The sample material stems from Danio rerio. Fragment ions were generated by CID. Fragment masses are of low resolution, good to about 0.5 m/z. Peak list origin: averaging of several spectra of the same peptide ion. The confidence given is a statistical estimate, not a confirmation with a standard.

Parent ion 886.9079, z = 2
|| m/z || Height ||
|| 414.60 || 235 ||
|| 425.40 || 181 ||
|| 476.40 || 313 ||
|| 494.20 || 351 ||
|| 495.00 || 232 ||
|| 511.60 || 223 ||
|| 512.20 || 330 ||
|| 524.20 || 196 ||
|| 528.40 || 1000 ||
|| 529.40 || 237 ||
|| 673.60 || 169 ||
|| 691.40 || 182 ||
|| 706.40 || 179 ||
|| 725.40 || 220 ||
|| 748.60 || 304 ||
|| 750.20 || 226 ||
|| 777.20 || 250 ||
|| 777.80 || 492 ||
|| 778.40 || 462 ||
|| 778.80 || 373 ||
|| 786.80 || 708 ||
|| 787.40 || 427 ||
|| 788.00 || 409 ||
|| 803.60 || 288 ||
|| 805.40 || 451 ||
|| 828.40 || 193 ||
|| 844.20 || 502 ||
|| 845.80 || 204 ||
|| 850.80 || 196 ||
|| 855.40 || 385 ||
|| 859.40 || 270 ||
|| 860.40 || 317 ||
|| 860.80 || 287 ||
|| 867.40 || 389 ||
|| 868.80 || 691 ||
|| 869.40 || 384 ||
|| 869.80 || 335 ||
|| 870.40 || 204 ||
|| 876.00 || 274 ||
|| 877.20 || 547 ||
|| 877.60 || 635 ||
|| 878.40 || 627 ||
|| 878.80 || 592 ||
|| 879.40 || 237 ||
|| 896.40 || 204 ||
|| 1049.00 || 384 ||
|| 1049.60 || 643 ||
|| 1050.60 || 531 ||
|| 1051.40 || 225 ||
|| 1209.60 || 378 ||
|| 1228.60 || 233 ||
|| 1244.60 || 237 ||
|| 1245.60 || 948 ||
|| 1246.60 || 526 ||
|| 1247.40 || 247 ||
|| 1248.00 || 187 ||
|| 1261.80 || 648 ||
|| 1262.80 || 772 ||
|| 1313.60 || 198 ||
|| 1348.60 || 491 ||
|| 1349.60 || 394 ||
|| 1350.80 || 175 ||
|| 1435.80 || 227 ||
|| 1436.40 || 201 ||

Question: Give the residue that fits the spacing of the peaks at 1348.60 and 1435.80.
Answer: Observed 87.20, residue mass 87.03, matched to serine (S).

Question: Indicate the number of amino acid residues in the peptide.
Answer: Length: 17 residues.

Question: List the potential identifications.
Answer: LSHSSPDGDEGYPGNLK
Estimated confidence: 0.99
Alternatives: n/a

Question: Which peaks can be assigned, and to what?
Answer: 425.40 -> b4, 512.20 -> b5, 528.40 -> y5, 529.40 -> y5 isotope, 691.40 -> y6, 706.40 -> b7-H2O, 748.60 -> y7, 877.60 -> y8, 896.40 -> b9, 1049.60 -> y10, 1050.60 -> y10 isotope, 1244.60 -> y12-NH3, 1245.60 -> b12, 1246.60 -> b12 isotope, 1261.80 -> y12, 1348.60 -> y13, 1349.60 -> y13 isotope, 1435.80 -> y14

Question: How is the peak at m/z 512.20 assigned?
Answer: The ion observed at m/z 512.20 is b5. It represents the first 5 residues (LSHSS), charge 1+.

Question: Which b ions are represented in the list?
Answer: b4, b5, b9 and b12.

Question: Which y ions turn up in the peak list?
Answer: y5, y6, y7, y8, y10, y12, y13 and y14.